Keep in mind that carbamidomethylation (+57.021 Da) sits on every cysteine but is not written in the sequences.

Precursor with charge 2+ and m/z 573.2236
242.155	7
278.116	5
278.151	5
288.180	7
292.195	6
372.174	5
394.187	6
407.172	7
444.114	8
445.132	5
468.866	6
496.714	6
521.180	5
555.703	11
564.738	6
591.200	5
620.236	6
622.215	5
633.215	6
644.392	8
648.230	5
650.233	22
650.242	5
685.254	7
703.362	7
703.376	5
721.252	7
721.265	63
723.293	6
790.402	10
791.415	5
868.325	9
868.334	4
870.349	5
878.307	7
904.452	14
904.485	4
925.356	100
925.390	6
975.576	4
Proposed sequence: GYGFAEY[+79.9663]MK
ID confidence: very high
Other possibilities: none
Elemental formula: C50H69N10O17PS
Theoretical neutral mass: 1144.4300 Da
Error: +2.3 ppm
Matched intensity: 50%
Bonds covered: 6 of 8
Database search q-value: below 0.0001
Order taken from the database: G1-Y2, M8-K9
Fragment matches: y2 +MK (278.151), y3 +Y[+79.9663] (521.180), y4 +E (650.233), y5 +A (721.265), y6 +F (868.334), y7 +G (925.356), b3 +GYG (278.116), b4-H2O (407.172)

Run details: Species: Homo sapiens. Recorded for this sample: strain: HEK293T; material: cell lysate; extract: TiO2 phosphopeptide enrichment. Protein digestion was performed with trypsin.